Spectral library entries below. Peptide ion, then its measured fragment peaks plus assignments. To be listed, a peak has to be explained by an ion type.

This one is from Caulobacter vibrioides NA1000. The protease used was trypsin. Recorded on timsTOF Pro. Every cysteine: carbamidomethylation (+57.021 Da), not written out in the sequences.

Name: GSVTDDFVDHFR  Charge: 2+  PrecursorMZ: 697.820
<peaks>
226.117	3.61 (b(3)-H2O+)
288.157	2.64 (SVT internal)
322.186	11.49 (y(2)+)
327.168	4.15 (b(4)-H2O+)
332.108	12.62 (TDD internal)
345.173	9.31 (b(4)+)
459.243	30.15 (y(3)+)
525.739	7.34 (y(8)++)
574.272	52.98 (y(4)+)
625.796	11.15 (y(10)++)
673.340	44.95 (y(5)+)
694.301	3.90 (a(7)+)
704.292	6.96 (b(7)-H2O+)
722.303	8.22 (b(7)+)
820.408	35.77 (y(6)+)
935.435	56.54 (y(7)+)
1045.455	2.89 (a(10)+)
1050.464	33.76 (y(8)+)
1073.465	3.23 (b(10)+)
1134.501	3.31 (y(9)-NH3+)
1151.512	100.00 (y(9)+)
1250.579	30.57 (y(10)+)
1394.637	89.55 (precursor+)
</peaks>
Certainty: very high